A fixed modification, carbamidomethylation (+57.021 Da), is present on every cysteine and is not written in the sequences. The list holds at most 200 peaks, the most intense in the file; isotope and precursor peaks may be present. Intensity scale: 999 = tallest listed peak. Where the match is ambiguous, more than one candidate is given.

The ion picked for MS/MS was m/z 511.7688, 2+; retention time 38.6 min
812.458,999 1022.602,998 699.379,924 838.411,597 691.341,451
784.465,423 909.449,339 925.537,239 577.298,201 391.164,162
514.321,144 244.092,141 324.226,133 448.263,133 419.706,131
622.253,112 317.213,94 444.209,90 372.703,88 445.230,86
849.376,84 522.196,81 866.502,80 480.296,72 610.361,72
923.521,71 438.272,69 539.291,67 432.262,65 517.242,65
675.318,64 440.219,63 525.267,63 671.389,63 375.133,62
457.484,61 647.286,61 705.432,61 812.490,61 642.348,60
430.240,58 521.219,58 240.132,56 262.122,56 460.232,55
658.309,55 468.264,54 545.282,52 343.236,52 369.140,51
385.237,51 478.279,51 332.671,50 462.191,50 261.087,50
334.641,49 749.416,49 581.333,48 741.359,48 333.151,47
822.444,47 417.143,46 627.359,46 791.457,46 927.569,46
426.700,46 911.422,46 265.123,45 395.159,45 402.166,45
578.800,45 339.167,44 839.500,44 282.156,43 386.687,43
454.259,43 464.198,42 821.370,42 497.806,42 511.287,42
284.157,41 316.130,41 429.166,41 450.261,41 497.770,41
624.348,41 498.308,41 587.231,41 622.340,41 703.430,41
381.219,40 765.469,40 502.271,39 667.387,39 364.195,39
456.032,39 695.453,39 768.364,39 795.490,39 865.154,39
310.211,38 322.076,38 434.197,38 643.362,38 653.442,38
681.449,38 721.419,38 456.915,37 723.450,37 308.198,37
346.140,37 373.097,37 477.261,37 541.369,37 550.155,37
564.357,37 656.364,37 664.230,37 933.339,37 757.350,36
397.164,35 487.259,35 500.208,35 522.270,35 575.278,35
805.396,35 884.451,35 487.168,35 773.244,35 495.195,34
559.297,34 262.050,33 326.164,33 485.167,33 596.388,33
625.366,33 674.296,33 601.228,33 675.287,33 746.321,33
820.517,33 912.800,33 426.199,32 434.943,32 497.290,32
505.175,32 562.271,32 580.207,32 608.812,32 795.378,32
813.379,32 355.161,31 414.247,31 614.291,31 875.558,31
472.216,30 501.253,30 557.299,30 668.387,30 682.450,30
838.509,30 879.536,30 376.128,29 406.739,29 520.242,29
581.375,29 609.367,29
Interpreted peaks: 838.411 y7, 691.341 y6, 909.449 y8, 577.298 y5, 448.263 y4, 419.706 y7^2, 317.213 y3, 821.370 y7-NH3, 575.278 b5, 805.396 b7, 559.297 y5-H2O
Proposed peptide: LAFNEMVAK, probability 0.99
Backbone bonds with an ion: 7 of 8; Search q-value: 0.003; Termini: one end was not made by the enzyme; Order taken from the database: A8-K9

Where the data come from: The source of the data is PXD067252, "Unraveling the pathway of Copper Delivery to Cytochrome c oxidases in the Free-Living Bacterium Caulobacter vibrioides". Material from Caulobacter vibrioides NA1000 was analysed. Conditions of this sample: strain: NA1000; material: whole cells. Protein cleavage by trypsin. Spectra from timsTOF Pro.